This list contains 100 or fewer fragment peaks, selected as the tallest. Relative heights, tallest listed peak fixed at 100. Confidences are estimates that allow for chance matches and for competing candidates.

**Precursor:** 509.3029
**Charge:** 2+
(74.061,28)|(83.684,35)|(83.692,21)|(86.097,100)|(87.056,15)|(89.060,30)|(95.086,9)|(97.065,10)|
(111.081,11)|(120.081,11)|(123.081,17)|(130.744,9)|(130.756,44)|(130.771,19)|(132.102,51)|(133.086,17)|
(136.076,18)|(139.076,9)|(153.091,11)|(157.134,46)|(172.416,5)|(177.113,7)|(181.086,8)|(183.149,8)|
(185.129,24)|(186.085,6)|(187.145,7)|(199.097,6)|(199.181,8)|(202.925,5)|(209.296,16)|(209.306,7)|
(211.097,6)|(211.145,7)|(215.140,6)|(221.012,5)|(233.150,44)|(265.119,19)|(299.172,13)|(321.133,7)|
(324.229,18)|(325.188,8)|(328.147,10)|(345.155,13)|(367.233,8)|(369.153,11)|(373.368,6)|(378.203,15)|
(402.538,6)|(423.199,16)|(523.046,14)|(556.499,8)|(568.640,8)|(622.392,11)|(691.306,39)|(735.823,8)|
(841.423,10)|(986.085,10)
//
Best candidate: ALNPLIYTL
Reliability: toss-up, 50%
Also possible: ALNPILYTL (toss-up, 50%)
Neutral mass: 1016.591 Da
Peak annotations (first sequence): 74.061 [T immonium], 86.097 [L/I immonium], 87.056 [N immonium], 132.102 [y1], 136.076 [Y immonium], 157.134 [a2], 185.129 [b2], 215.140 [y2-H2O], 233.150 [y2], 299.172 [b3], 324.229 [internal PLI], 325.188 [internal LNP], 378.203 [y3-H2O], 622.392 [b6]

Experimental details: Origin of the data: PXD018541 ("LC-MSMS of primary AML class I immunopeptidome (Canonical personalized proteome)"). The analysed material came from Homo sapiens. The sample: material: leukemic blasts; clinical group: acute myeloid leukemia; extract: MHC class I peptides. The peptides went into the measurement without being digested by a protease. What were the spectra measured on? Q Exactive HF.